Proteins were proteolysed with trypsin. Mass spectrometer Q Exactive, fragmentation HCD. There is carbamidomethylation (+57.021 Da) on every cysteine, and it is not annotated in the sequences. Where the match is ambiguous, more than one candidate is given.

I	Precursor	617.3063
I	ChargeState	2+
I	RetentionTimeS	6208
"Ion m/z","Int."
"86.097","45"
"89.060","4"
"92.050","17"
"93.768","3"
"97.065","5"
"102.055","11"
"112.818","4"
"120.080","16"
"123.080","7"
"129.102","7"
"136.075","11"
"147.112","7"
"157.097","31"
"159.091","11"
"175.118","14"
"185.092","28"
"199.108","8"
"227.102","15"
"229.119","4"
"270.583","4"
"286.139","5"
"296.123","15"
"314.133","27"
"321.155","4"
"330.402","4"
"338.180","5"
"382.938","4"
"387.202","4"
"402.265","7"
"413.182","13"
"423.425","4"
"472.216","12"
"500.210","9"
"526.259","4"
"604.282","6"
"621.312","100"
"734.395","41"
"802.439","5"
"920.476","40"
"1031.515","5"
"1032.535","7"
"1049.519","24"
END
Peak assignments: 86.097 imm(L/I); 102.055 imm(E); 136.075 imm(Y); 157.097 a2; 159.091 imm(W); 175.118 y1; 185.092 b2; 199.108 int. PE-CO; 227.102 int. PE; 286.139 a3; 296.123 b3-H2O; 314.133 b3; 321.155 y2-NH3; 338.180 y2; 413.182 int. PEW; 472.216 a4; 500.210 b4; 604.282 y4-NH3; 621.312 y4; 734.395 y5; 920.476 y6; 1031.515 y7-H2O; 1049.519 y7
Likeliest peptide: SPEWLPWYR [firm, 99%]
Modified residues: none; Elemental formula: C61H80N14O14; Bond coverage: 6 of 8; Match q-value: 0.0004; Precursor neutral mass: 1232.598 Da; Order taken from the database: S1-P2, P6-W7